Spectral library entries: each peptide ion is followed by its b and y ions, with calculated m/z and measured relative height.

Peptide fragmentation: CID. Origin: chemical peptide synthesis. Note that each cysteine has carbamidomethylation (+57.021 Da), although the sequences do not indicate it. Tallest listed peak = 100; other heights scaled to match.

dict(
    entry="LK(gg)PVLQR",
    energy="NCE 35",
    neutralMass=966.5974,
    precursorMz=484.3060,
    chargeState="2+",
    mz_array=[612.383, 552.350, 427.764, 416.262, 356.229, 306.695, 175.119],
    intensity_array=[100, 1, 7, 2, 33, 2, 1],
    label=["y5", "b4", "y6 2+", "y3", "b2", "y5 2+", "y1"]
)

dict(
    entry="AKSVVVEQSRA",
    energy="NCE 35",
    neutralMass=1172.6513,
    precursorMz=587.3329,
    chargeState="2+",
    mz_array=[974.527, 928.510, 887.495, 841.478, 788.426, 713.419, 689.358, 551.814, 542.809, 487.767, 485.308, 461.247, 444.251, 386.240, 357.213, 333.188, 287.171, 246.156, 200.139],
    intensity_array=[100, 3, 31, 5, 73, 8, 69, 18, 58, 1, 18, 22, 1, 13, 2, 8, 5, 2, 15],
    label=["y9", "b9", "y8", "b8", "y7", "b7", "y6", "y10 2+", "b10 2+", "y9 2+", "b5", "y4", "y8 2+", "b4", "b7 2+", "y3", "b3", "y2", "b2"]
)

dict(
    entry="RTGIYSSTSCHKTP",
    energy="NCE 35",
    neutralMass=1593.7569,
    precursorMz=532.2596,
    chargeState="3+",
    mz_array=[866.437, 830.383, 765.389, 740.354, 729.335, 719.835, 689.830, 678.357, 669.311, 642.303, 625.783, 591.325, 584.259, 482.272, 477.238, 459.211, 433.722, 428.262, 415.695, 365.171, 345.213, 339.682, 217.118],
    intensity_array=[2, 2, 2, 100, 3, 4, 65, 3, 1, 2, 7, 5, 1, 8, 2, 3, 2, 6, 4, 2, 2, 2, 3],
    label=["b8", "y7", "b7", "b13 2+", "y6", "y13 2+", "b12 2+", "b6", "y12 2+", "y5", "b11 2+", "b5", "y10 2+", "y4", "b9 2+", "y8 2+", "b8 2+", "b4", "y7 2+", "y6 2+", "y3", "b6 2+", "y2"]
)

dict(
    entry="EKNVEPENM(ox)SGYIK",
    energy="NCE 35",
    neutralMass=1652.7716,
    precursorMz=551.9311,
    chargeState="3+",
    mz_array=[1054.487, 957.435, 828.392, 826.394, 754.340, 714.349, 698.824, 697.798, 697.352, 600.299, 592.269, 567.314, 544.240, 527.747, 480.282, 471.256, 423.260, 414.700, 413.701, 357.678, 260.197],
    intensity_array=[3, 1, 10, 3, 6, 5, 4, 3, 1, 20, 15, 12, 3, 100, 3, 3, 1, 11, 2, 3, 2],
    label=["y9", "y8", "y7", "b7", "b13 2+", "y6", "y12 2+", "b12 2+", "b6", "b5", "y10 2+", "y5", "b9 2+", "y9 2+", "y4", "b4", "y3", "y7 2+", "b7 2+", "y6 2+", "y2"]
)

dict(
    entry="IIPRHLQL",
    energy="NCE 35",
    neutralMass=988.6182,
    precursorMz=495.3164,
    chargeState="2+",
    mz_array=[763.457, 730.472, 666.405, 617.388, 510.303, 480.329, 438.774, 429.769, 382.232, 373.245, 365.740, 260.160, 227.175],
    intensity_array=[74, 8, 2, 7, 2, 38, 14, 34, 100, 9, 2, 4, 12],
    label=["y6", "b6", "y5", "b5", "y4", "b4", "y7 2+", "b7 2+", "y6 2+", "y3", "b6 2+", "y2", "b2"]
)

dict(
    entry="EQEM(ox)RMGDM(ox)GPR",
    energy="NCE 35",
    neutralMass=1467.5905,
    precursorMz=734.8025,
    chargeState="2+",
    mz_array=[993.376, 779.317, 690.288, 670.281, 648.277, 606.252, 541.731, 476.229],
    intensity_array=[97, 3, 3, 100, 5, 3, 21, 97],
    label=["b8", "y7", "b5", "y11 2+", "y6", "y10 2+", "y9 2+", "y4"]
)

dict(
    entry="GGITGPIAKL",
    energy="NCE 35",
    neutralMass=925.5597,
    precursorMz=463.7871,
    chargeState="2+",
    mz_array=[795.472, 699.440, 667.377, 598.392, 596.340, 541.371, 435.276, 406.766, 398.240, 386.203, 350.224, 331.234, 329.182, 260.197, 228.134],
    intensity_array=[60, 25, 55, 95, 35, 60, 10, 30, 60, 40, 5, 100, 35, 85, 15],
    label=["b9", "y7", "b8", "y6", "b7", "y5", "y9 2+", "y8 2+", "b9 2+", "b5", "y7 2+", "y3", "b4", "y2", "b3"]
)

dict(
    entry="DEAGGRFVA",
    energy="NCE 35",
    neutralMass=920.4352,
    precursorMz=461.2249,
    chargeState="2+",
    mz_array=[832.395, 733.326, 677.373, 606.336, 586.258, 549.314, 492.293, 430.157, 416.701, 403.711, 373.135, 367.167, 339.190, 336.192, 316.114, 246.650, 245.077, 189.123],
    intensity_array=[6, 7, 63, 45, 5, 11, 2, 4, 100, 14, 6, 2, 8, 4, 22, 2, 48, 2],
    label=["b8", "b7", "y7", "y6", "b6", "y5", "y4", "b5", "b8 2+", "y8 2+", "b4", "b7 2+", "y7 2+", "y3", "b3", "y4 2+", "b2", "y2"]
)

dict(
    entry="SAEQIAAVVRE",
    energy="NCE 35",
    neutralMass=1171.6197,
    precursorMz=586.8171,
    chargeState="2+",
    mz_array=[1025.574, 1014.558, 885.515, 869.473, 770.404, 757.457, 671.336, 644.373, 600.299, 573.336, 543.301, 529.262, 513.291, 507.783, 502.298, 443.261, 416.178, 403.230, 304.162, 288.119, 287.171],
    intensity_array=[8, 2, 7, 35, 30, 17, 17, 63, 11, 26, 1, 27, 100, 16, 27, 2, 7, 38, 37, 4, 2],
    label=["b10", "y9", "y8", "b9", "b8", "y7", "b7", "y6", "b6", "y5", "y10 2+", "b5", "b10 2+", "y9 2+", "y4", "y8 2+", "b4", "y3", "y2", "b3", "y5 2+"]
)

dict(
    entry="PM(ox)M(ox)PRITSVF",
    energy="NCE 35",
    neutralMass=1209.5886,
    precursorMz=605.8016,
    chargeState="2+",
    mz_array=[1113.543, 1045.517, 966.508, 946.448, 859.416, 819.472, 758.369, 645.285, 566.318, 557.275, 523.262, 489.184, 483.758, 473.728, 430.212, 392.131, 379.688, 352.187, 323.146, 265.155, 245.095],
    intensity_array=[4, 23, 19, 9, 8, 23, 8, 4, 4, 6, 100, 4, 4, 53, 23, 11, 4, 4, 2, 6, 15],
    label=["y9", "b9", "y8", "b8", "b7", "y7", "b6", "b5", "y5", "y9 2+", "b9 2+", "b4", "y8 2+", "b8 2+", "b7 2+", "b3", "b6 2+", "y3", "b5 2+", "y2", "b2"]
)

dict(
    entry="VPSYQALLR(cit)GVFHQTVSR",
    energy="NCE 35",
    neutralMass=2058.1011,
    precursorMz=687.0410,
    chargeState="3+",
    mz_array=[1086.594, 1030.543, 980.524, 973.521, 931.997, 888.481, 874.453, 872.488, 806.950, 799.428, 759.404, 742.920, 735.399, 727.385, 707.402, 666.869, 650.860, 646.320, 594.318, 590.326, 575.282, 515.775, 487.264, 462.267, 447.224, 437.730, 364.196, 361.219, 284.160],
    intensity_array=[2, 34, 27, 2, 100, 27, 11, 14, 30, 11, 7, 36, 5, 14, 20, 48, 14, 5, 14, 11, 5, 84, 7, 7, 5, 9, 7, 2, 2],
    label=["b10", "y9", "y17 2+", "y8", "y16 2+", "y15 2+", "y7", "b8", "y14 2+", "b14 2+", "b7", "y13 2+", "b13 2+", "y6", "y12 2+", "b12 2+", "y11 2+", "b6", "y10 2+", "y5", "b5", "y9 2+", "y8 2+", "y4", "b4", "y7 2+", "y6 2+", "y3", "b3"]
)

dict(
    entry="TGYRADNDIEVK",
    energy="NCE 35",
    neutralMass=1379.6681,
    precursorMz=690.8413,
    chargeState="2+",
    mz_array=[1234.570, 1135.501, 1006.459, 903.442, 893.375, 832.405, 778.348, 717.378, 664.305, 640.318, 617.789, 611.807, 603.335, 568.254, 549.278, 530.275, 503.733, 488.308, 478.241, 447.191, 375.224, 246.181],
    intensity_array=[39, 100, 24, 5, 92, 3, 4, 21, 31, 2, 2, 4, 4, 11, 2, 1, 5, 41, 5, 11, 4, 21],
    label=["b11", "b10", "b9", "y8", "b8", "y7", "b7", "y6", "b6", "y11 2+", "b11 2+", "y10 2+", "y5", "b10 2+", "b5", "y9 2+", "b9 2+", "y4", "b4", "b8 2+", "y3", "y2"]
)

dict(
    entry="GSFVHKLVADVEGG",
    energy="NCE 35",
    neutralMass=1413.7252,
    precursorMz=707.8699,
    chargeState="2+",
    mz_array=[1282.679, 1153.636, 1123.611, 1054.568, 1024.542, 939.541, 887.483, 868.504, 769.436, 759.388, 679.359, 670.354, 656.352, 646.304, 641.843, 635.843, 577.322, 562.309, 547.236, 528.257, 512.775, 476.199, 470.274, 444.245, 434.756, 391.198, 385.221, 361.172, 292.129, 262.103],
    intensity_array=[13, 30, 4, 35, 24, 30, 17, 61, 17, 4, 39, 51, 11, 15, 100, 10, 49, 10, 19, 30, 6, 10, 7, 3, 4, 5, 5, 8, 4, 5],
    label=["b12", "b11", "y11", "b10", "y10", "b9", "y9", "b8", "b7", "y8", "y13 2+", "b13 2+", "b6", "y7", "b12 2+", "y12 2+", "b11 2+", "y11 2+", "y6", "b5", "y10 2+", "y5", "b9 2+", "y9 2+", "b8 2+", "b4", "b7 2+", "y4", "b3", "y3"]
)